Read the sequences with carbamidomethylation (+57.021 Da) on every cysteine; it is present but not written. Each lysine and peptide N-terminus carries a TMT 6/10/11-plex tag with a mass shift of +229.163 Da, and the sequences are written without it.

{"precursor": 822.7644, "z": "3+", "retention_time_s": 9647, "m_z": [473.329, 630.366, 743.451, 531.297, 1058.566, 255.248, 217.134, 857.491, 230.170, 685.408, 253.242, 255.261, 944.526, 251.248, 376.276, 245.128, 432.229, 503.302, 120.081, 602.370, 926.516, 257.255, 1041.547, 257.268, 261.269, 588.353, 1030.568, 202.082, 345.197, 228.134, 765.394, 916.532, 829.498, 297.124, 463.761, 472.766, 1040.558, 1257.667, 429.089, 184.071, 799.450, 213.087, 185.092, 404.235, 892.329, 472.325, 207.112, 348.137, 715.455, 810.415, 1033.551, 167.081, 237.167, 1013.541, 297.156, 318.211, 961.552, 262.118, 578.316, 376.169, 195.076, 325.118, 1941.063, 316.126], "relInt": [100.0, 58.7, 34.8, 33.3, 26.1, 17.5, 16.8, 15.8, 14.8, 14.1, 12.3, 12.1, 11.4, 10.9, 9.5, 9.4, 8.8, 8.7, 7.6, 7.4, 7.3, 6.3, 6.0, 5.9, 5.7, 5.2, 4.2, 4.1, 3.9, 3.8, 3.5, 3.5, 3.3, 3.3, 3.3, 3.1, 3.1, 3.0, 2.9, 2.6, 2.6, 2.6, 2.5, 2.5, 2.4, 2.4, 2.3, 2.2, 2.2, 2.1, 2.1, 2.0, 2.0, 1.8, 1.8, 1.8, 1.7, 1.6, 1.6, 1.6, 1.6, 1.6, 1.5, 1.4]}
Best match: DSVVLNSNPFMSFNPDPK [almost certain]
Error: +1.9 ppm; Matched intensity: 79%; Bond coverage: 14 of 17; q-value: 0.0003; Species: Cyprinodon variegatus; Residues the ladder does not order: P9-M11, S12-F13
What each peak is: 120.081 is imm. F, 184.071 is internal NS-H2O, 185.092 is internal PD-CO, 202.082 is internal NS, 213.087 is internal PD, 217.134 is internal PF-CO, 228.134 is internal LN, 230.170 is tag ion, 237.167 is y2++, 245.128 is internal PF, 262.118 is internal FN, 316.126 is internal NSN, 345.197 is b1, 376.169 is internal PFM, 376.276 is y1, 404.235 is a2, 432.229 is b2, 473.329 is y2, 503.302 is a3, 531.297 is b3, 588.353 is y3, 602.370 is a4, 630.366 is b4, 685.408 is y4, 715.455 is a5, 743.451 is b5, 799.450 is y5, 829.498 is a6, 857.491 is b6, 916.532 is a7, 926.516 is b7-H2O, 944.526 is b7, 1030.568 is a8, 1033.551 is y7, 1040.558 is b8-H2O, 1041.547 is b8-NH3, 1058.566 is b8

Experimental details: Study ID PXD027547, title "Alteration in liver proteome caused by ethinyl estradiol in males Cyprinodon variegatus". Source species: Cyprinodon variegatus. Peptides were generated by digestion with trypsin. Data were collected on LTQ Orbitrap Elite.